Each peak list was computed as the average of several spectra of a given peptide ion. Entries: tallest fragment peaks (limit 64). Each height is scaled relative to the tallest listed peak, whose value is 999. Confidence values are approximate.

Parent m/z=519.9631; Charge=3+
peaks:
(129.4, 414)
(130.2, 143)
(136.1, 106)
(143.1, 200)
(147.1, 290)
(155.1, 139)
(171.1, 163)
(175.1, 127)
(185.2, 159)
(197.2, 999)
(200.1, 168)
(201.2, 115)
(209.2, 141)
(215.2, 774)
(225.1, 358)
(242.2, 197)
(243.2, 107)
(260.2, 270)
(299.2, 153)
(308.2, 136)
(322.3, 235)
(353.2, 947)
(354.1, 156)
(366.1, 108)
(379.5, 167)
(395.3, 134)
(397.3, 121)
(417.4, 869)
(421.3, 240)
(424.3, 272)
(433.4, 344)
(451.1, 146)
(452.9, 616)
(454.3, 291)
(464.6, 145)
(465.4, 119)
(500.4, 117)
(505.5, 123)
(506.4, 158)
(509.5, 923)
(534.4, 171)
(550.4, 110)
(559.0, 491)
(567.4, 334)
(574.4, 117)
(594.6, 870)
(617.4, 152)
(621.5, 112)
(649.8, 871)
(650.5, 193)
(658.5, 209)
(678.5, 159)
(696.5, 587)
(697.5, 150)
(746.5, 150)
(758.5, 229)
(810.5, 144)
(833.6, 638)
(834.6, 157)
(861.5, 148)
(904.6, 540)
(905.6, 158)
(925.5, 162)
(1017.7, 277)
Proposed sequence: ELQAVLAHELGHLK (confidence 0.99)
Modified residues: none
Share of listed intensity explained: 59%
Annotation: 147.1 [y1] | 260.2 [y2] | 397.3 [y3] | 454.3 [y4] | 567.4 [y5] | 696.5 [y6] | 833.6 [y7] | 417.4 [y7^2+] | 904.6 [y8] | 452.9 [y8^2+] | 1017.7 [y9] | 509.5 [y9^2+] | 559.0 [y10^2+] | 594.6 [y11^2+] | 658.5 [y12^2+] | 649.8 [b12^2+] | 130.2 [y1-17] | 353.2 [b3-18] | 424.3 [b4-18] | 215.2 [a2] | 354.1 [b3-18 iso1] | 697.5 [y6 iso1] | 834.6 [y7 iso1] | 905.6 [y8 iso1]

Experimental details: Material from Zea mays was analysed. Ion dissociation was performed by HCD. Fragment m/z values are accurate only to about 0.5.